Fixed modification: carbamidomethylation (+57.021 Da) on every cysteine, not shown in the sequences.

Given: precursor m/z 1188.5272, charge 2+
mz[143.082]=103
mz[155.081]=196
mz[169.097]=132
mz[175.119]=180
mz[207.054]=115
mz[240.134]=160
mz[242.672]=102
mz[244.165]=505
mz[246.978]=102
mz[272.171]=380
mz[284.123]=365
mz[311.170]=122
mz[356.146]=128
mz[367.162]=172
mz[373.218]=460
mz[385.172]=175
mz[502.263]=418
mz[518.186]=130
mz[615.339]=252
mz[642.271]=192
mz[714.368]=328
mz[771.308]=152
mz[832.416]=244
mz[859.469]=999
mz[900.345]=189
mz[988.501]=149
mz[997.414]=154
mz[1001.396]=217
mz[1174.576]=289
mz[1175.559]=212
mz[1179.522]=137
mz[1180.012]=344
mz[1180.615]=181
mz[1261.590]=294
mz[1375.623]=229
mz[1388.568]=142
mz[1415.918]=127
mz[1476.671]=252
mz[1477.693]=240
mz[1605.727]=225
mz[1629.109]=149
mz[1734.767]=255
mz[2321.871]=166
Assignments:
- 155.081: b2
- 175.119: y1
- 272.171: y2
- 284.123: b3
- 367.162: b4-H2O
- 373.218: y3
- 385.172: b4
- 502.263: y4
- 615.339: y5
- 642.271: b6
- 771.308: b7
- 859.469: y7
- 900.345: b8
- 988.501: y8
- 1001.396: b9
- 1174.576: y10
- 1179.522: precursor-H2O++
- 1180.012: precursor-NH3++
- 1261.590: y11
- 1375.623: y12
- 1388.568: b13
- 1476.671: y13
- 1605.727: y14
- 1734.767: y15
Match: PGETQEEETNSGEEPFIETPR
Match confidence: confident, 99%
Next best: none
Modifications: none
Formula: C99H150N26O42
Theoretical neutral mass: 2375.0401 Da
Error: -0.1 ppm
Matched intensity: 66%
Backbone bonds with an ion: 16 of 20
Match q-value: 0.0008
From protein: Beclin-1 (BECN1, Q14457)
Position in protein: 54-74

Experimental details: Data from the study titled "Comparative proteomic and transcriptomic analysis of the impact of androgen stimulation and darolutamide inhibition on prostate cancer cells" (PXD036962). Sampled organism(s): Homo sapiens. Androgen-sensitive VCaP prostate cancer cells were stimulated with the synthetic androgen R1881 and treated with the AR antagonist darolutamide, and profiled by label-free proteomics at two time points. The study compares protein responses with transcript responses to androgen stimulation and AR inhibition. Sample details: strain: VCaP; material: prostate cancer cell line. Peptides were produced with trypsin as the protease. Spectra were recorded on Q Exactive Plus using HCD fragmentation.